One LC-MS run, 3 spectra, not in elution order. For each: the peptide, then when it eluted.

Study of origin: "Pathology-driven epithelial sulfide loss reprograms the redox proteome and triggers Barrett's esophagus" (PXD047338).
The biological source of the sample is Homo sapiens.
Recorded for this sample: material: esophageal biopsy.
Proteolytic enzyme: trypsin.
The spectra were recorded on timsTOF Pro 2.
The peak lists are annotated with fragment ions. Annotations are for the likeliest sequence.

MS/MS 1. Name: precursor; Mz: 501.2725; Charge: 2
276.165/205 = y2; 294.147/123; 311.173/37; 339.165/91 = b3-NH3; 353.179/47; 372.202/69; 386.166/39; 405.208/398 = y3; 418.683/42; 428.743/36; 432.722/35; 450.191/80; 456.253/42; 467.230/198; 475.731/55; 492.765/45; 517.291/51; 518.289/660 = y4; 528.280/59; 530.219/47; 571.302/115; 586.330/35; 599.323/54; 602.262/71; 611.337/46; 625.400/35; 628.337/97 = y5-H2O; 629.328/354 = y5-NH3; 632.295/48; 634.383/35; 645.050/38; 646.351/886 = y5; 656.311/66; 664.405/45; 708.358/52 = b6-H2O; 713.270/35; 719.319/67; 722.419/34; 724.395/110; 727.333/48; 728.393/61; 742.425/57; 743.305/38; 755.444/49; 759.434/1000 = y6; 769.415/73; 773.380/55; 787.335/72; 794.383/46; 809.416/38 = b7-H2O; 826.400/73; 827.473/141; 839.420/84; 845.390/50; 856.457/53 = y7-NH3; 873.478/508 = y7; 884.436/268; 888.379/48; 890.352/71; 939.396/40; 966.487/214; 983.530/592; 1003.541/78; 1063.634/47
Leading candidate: QNLQLETR
Confidence: 0.99
RT: 28.3 min

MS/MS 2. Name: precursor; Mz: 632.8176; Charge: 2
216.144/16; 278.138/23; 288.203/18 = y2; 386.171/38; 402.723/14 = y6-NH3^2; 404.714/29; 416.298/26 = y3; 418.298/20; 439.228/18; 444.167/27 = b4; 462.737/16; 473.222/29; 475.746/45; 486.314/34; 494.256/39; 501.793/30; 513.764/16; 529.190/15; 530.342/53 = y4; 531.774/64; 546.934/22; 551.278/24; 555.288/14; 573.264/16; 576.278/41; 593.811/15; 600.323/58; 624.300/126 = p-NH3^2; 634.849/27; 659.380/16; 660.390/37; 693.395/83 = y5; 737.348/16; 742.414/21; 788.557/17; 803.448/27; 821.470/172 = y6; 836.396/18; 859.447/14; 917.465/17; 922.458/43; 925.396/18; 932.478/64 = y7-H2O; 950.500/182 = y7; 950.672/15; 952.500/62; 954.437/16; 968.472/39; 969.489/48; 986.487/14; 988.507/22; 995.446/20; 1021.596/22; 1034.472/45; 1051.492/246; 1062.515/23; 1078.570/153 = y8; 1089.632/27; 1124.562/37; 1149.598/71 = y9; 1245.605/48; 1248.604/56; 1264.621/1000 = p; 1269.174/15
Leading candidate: DAQEQYNKLR
Confidence: 0.99
RT: 20.9 min

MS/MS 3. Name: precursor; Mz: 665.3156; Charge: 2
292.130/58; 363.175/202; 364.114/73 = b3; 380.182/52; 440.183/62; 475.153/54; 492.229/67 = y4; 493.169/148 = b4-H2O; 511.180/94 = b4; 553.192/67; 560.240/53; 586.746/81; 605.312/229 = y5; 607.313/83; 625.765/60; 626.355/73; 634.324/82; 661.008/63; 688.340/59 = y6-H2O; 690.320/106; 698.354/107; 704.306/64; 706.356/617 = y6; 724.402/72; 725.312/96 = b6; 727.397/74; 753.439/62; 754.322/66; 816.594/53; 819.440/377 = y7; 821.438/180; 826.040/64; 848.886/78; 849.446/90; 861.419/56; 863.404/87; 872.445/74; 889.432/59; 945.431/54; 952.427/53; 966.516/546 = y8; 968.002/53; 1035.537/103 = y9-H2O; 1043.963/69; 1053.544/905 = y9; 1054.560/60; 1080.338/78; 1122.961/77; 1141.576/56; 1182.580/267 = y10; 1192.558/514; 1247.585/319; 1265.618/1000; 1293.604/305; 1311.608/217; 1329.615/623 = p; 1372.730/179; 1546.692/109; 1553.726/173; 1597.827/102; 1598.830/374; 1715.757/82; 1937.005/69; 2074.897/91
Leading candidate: M(+15.99)ESFLTLESEK
Confidence: 0.99
RT: 65.3 min